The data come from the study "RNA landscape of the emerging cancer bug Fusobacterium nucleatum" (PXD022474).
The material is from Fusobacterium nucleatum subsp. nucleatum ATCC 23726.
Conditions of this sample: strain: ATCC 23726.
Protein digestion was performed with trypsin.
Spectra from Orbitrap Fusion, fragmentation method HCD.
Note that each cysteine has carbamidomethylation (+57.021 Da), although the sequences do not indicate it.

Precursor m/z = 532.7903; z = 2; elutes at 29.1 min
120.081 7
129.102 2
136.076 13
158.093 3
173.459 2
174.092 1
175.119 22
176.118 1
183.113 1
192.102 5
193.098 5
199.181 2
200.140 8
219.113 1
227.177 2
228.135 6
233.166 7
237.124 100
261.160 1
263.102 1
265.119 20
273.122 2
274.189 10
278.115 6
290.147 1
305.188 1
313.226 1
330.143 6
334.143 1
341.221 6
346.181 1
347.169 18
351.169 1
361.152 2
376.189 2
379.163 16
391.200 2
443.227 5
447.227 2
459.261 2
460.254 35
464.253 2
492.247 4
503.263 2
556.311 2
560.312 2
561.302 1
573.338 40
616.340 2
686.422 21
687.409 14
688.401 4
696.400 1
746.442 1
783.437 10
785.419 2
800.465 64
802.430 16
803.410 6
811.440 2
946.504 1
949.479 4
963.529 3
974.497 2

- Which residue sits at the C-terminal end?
  Arginine, symbol R.

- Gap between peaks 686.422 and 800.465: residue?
  The spacing comes out at 114.043. That corresponds to asparagine (N), residue mass 114.043.

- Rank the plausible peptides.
  TYNLLIGDR [99%]

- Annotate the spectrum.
  136.08	imm. Y
158.09	y1-NH3
175.12	y1
199.18	internal LL-CO
200.14	internal NL-CO
227.18	internal LL
228.14	internal NL
237.12	a2
265.12	b2
273.12	y2-NH3
278.12	internal YN
290.15	y2
330.14	y3-NH3
341.22	internal NLL
347.17	y3
351.17	a3
361.15	b3-H2O
379.16	b3
391.20	internal YNL
443.23	y4-NH3
460.25	y4
464.25	a4
492.25	b4
556.31	y5-NH3
573.34	y5
686.42	y6
783.44	y7-NH3
800.47	y7
946.50	y8-NH3
963.53	y8

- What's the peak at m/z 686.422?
  m/z 686.422 = y6; the last 6 residues (LLIGDR), charge 1+.

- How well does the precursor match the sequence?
  Theoretical m/z = 532.7904, thus error = -0.2 ppm.

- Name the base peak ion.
  It is a2 at m/z 237.124: the first 2 residues (TY), charge 1+, minus CO.

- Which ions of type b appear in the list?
  b2, b3 and b4.